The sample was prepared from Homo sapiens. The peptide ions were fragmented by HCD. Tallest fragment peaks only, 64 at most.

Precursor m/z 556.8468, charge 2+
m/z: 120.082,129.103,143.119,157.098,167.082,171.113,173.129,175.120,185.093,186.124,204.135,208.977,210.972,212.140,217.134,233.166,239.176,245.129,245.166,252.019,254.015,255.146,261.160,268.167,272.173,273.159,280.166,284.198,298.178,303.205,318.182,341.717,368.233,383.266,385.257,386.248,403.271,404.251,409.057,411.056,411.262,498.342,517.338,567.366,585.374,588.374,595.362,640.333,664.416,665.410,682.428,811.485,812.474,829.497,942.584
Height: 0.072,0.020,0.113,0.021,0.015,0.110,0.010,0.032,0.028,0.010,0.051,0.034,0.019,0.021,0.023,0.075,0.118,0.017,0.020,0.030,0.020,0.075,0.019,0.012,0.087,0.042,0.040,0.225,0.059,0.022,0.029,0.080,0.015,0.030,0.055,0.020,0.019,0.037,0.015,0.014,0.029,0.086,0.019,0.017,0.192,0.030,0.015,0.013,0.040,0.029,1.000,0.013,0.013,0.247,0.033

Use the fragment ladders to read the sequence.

Precursor: m/z 556.8468; charge: 2+; neutral mass: 1111.679 Da.

Series: y; read from: C-terminus; start: water plus a proton (19.018):
y1 175.120: +156.102 = R
y2 272.173: +97.053 = P
y3 385.257: +113.084 = L/I
y4 498.342: +113.085 = L/I
y5 585.374: +87.032 = S
y6 682.428: +97.054 = P
y7 829.497: +147.069 = F
y8 942.584: +113.087 = L/I
From the last y ion to the intact peptide (MH+): 170.10 = possibly A + V, or G + L/I (order not shown)

b ladder, starting at 1.007 for a proton, read from the N-terminus:
b2 171.113: +170.106 = possibly A + V, or G + L/I (order not shown)
b3 284.198: +113.085 = L/I

Reading, N- to C-terminus: {170.106}LFPSLLPR (unresolved stretches are given as masses). Any L could be I.

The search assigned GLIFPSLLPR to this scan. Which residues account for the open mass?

170.106: GL, 170.106 by calculation
The peptide's calculated mass is 1111.675 Da.

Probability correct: 0.99
Identified fragments:
175.120  y1
272.173  y2
385.257  y3
498.342  y4
585.374  y5
682.428  y6
341.717  y6 2+
829.497  y7
942.584  y8
171.113  b2
284.198  b3
255.146  y2-NH3
368.233  y3-NH3
567.366  y5-H2O
664.416  y6-H2O
811.485  y7-H2O
812.474  y7-NH3
143.119  a2
157.098  int(PS-CO)
167.082  int(PS-H2O)
185.093  int(PS)
217.134  int(FP-CO)
233.166  int(IF-CO)
245.129  int(FP)
261.160  int(IF)
280.166  int(PSL-H2O)
298.178  int(PSL)
411.262  int(PSLL)
120.082  Imm-F